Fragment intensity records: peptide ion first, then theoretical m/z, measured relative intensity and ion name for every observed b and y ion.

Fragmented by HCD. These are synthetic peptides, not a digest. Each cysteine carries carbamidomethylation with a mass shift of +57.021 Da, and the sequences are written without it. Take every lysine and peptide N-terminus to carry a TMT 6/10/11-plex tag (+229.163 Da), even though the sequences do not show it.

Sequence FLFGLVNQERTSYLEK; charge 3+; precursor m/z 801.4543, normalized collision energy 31
> (376.276,500) = y1
> (377.239,500) = b1
> (490.323,500) = b2
> (505.318,166) = y2
> (563.327,333) = y7++
> (618.402,166) = y3
> (637.391,333) = b3
> (694.413,166) = b4
> (717.409,166) = b10++
> (781.466,166) = y4
> (807.497,333) = b5
> (868.498,166) = y5
> (883.486,500) = y13++
> (906.565,333) = b6
> (957.020,666) = y14++
> (969.545,166) = y6
> (1013.562,666) = y15++
> (1014.044,999) = b15++

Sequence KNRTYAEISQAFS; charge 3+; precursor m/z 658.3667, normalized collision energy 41
> (106.050,60) = y1
> (253.118,210) = y2
> (294.218,40) = b1++
> (429.290,60) = b3++
> (479.814,30) = b4++
> (561.345,70) = b5++
> (587.428,70) = b1
> (596.864,130) = b6++
> (661.385,999) = b7++
> (701.471,10) = b2
> (717.927,170) = b8++
> (761.443,210) = b9++
> (825.472,120) = b10++
> (860.991,10) = b11++
> (1321.763,40) = b7

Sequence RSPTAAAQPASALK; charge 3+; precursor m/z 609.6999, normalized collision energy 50
> (193.639,60) = b1++
> (237.155,70) = b2++
> (336.206,340) = b4++
> (371.724,549) = b5++
> (376.276,999) = y1
> (386.271,330) = b1
> (407.243,539) = b6++
> (442.761,170) = b7++
> (473.303,80) = b2
> (489.360,509) = y2
> (506.790,140) = b8++
> (507.811,10) = y8++
> (560.397,250) = y3
> (570.356,20) = b3
> (647.429,370) = y4
> (671.404,140) = b4
> (718.466,230) = y5
> (726.412,150) = b13++
> (742.441,340) = b5
> (813.478,390) = b6
> (815.519,150) = y6
> (884.515,220) = b7
> (1012.574,70) = b8

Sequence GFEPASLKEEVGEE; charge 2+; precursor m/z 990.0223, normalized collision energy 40
> (148.060,50) = y1
> (287.192,849) = b1
> (334.124,20) = y3
> (434.260,749) = b2
> (563.303,999) = b3
> (581.314,10) = y8++
> (644.887,170) = b8++
> (660.355,140) = b4
> (709.408,210) = b9++
> (731.393,190) = b5
> (773.930,320) = b10++
> (818.425,220) = b6
> (823.464,40) = b11++
> (851.974,40) = b12++
> (916.496,30) = b13++
> (931.509,90) = b7
> (1048.536,80) = y7
> (1161.620,30) = y8
> (1248.652,30) = y9
> (1319.689,10) = y10
> (1416.742,30) = y11

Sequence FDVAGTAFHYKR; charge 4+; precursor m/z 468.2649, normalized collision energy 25
> (175.119,20) = y1
> (327.194,10) = y5+++
> (348.224,20) = y3++
> (350.873,30) = y6+++
> (377.239,30) = b1
> (384.556,70) = y7+++
> (403.563,130) = y8+++
> (416.753,60) = y4++
> (427.242,100) = y9+++
> (490.287,170) = y5++
> (492.266,480) = b2
> (525.806,240) = y6++
> (576.330,180) = y7++
> (591.334,609) = b3
> (604.841,999) = y8++
> (640.359,330) = y9++
> (662.371,100) = b4
> (719.393,80) = b5
> (820.440,10) = b6

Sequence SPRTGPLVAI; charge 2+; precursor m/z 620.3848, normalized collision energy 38
> (132.102,220) = y1
> (203.139,390) = y2
> (302.207,40) = y3
> (317.202,290) = b1
> (364.716,90) = b5++
> (413.243,110) = b6++
> (415.292,40) = y4
> (462.287,20) = y9++
> (469.785,669) = b7++
> (512.344,20) = y5
> (519.319,999) = b8++
> (554.837,699) = b9++
> (570.356,40) = b3
> (671.404,10) = b4
> (728.425,10) = b5
> (923.567,170) = y9
> (938.562,110) = b7
> (1037.630,70) = b8
> (1108.668,30) = b9

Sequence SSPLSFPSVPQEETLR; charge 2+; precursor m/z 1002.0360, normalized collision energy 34
> (175.119,250) = y1
> (288.203,60) = y2
> (317.202,400) = b1
> (389.251,170) = y3
> (404.234,739) = b2
> (501.287,30) = b3
> (518.293,180) = y4
> (614.371,340) = b4
> (701.403,529) = b5
> (800.422,50) = y14++
> (848.472,539) = b6
> (872.447,599) = y7
> (971.516,80) = y8
> (1032.556,190) = b8
> (1058.548,60) = y9
> (1131.625,380) = b9
> (1155.600,999) = y10
> (1302.669,240) = y11
> (1389.701,230) = y12
> (1485.779,40) = b12
> (1502.785,40) = y13
> (1599.838,230) = y14
> (1686.870,70) = y15

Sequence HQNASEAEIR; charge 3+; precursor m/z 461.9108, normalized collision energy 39
> (175.119,669) = y1
> (184.118,250) = b1++
> (248.147,480) = b2++
> (288.203,719) = y2
> (305.169,579) = b3++
> (309.166,20) = y5++
> (340.688,140) = b4++
> (352.682,20) = y6++
> (367.229,999) = b1
> (417.246,90) = y3
> (488.283,440) = y4
> (495.288,290) = b2
> (509.252,10) = y9++
> (609.331,120) = b3
> (617.325,260) = y5
> (680.368,30) = b4
> (704.357,430) = y6
> (775.394,130) = y7
> (889.437,60) = y8

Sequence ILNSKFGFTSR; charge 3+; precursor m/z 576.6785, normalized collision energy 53
> (175.119,959) = y1
> (262.151,230) = y2
> (343.254,999) = b1
> (363.199,110) = y3
> (456.338,350) = b2
> (507.839,190) = b5++
> (510.267,60) = y4
> (567.289,120) = y5
> (570.381,270) = b3
> (581.373,40) = b6++
> (609.884,30) = b7++
> (657.413,120) = b4
> (714.357,100) = y6

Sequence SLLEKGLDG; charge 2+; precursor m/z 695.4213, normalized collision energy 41
> (317.202,809) = b1
> (430.286,969) = b2
> (543.370,759) = b3
> (543.850,270) = b6++
> (600.392,120) = b7++
> (657.905,639) = b8++
> (672.413,999) = b4
> (718.430,470) = y5
> (847.472,370) = y6
> (960.556,250) = y7
> (1073.640,170) = y8

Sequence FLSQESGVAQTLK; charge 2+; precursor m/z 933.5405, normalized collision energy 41
> (376.276,609) = y1
> (377.239,999) = b1
> (489.360,270) = y2
> (490.323,480) = b2
> (577.355,320) = b3
> (590.407,240) = y3
> (705.413,260) = b4
> (718.466,140) = y4
> (789.503,200) = y5
> (834.456,300) = b5
> (888.572,30) = y6
> (921.488,200) = b6
> (945.593,80) = y7
> (978.509,410) = b7
> (1032.625,90) = y8
> (1077.578,180) = b8
> (1148.615,110) = b9
> (1161.668,30) = y9
> (1276.673,50) = b10
> (1376.758,30) = y11
> (1377.721,30) = b11

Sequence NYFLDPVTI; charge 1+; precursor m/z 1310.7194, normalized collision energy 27
> (344.213,30) = b1
> (429.271,20) = y4
> (507.276,70) = b2
> (654.345,120) = b3
> (767.429,160) = b4
> (882.456,999) = b5
> (979.509,20) = b6
> (1078.577,110) = b7
> (1179.625,50) = b8

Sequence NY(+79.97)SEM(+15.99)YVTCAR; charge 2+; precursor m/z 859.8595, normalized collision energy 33
> (175.119,999) = y1
> (246.156,300) = y2
> (344.213,629) = b1
> (406.187,370) = y3
> (507.234,709) = y4
> (587.243,340) = b2
> (606.303,360) = y5
> (674.275,190) = b3
> (769.366,619) = y6
> (803.317,679) = b4
> (916.402,120) = y7
> (950.353,260) = b5
> (1113.416,210) = b6
> (1132.476,90) = y9
> (1212.485,220) = b7
> (1313.532,50) = b8
> (1544.600,120) = b10